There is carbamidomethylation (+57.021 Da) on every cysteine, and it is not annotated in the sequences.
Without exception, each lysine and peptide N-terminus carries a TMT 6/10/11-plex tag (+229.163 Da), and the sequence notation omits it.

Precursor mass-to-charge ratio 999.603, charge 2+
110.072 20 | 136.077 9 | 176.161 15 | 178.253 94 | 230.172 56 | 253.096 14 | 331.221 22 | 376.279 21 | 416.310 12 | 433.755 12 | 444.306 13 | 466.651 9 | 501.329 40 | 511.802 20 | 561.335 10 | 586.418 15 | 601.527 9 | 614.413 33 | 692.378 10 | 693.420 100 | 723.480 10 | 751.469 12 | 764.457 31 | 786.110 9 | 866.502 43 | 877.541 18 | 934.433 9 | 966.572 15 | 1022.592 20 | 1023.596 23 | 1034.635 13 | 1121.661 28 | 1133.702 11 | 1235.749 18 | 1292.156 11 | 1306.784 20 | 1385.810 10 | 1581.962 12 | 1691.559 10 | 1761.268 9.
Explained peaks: 693.420 y4+, 230.172 whole tag, 866.502 b6+, 501.329 b3+, 614.413 b4+, 764.457 y5+, 1121.661 b9+, 1023.596 b8+ M+1, 331.221 b1+, 376.279 y1+, 511.802 b8++, 1022.592 b8+, 110.072 imm H, 877.541 y6+, 586.418 a4+, 253.096 internal HD, 444.306 b2+, 416.310 a2+, 751.469 b5+, 561.335 b9++, 723.480 a5+, 136.077 imm Y
Likeliest peptide: TLGLHDVGVLAPGYK (0.99)
Modifications: only the fixed ones; Intensity explained: 66%; Protein match: 5-methylthioadenosine/S-adenosylhomocysteine deaminase (mtaD, B8FRL9); Location: 346-360; Protein's organism: Desulfitobacterium hafniense

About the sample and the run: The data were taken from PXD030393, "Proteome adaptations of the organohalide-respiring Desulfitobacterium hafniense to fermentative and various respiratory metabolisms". The material is from Desulfitobacterium hafniense DCB-2. The sample: strain: DCB-2; material: cells; extract: OFF-Gel peptide fraction; fraction: 09. Digestion protease: trypsin. Fragmentation by HCD; spectra measured on Orbitrap Fusion Lumos.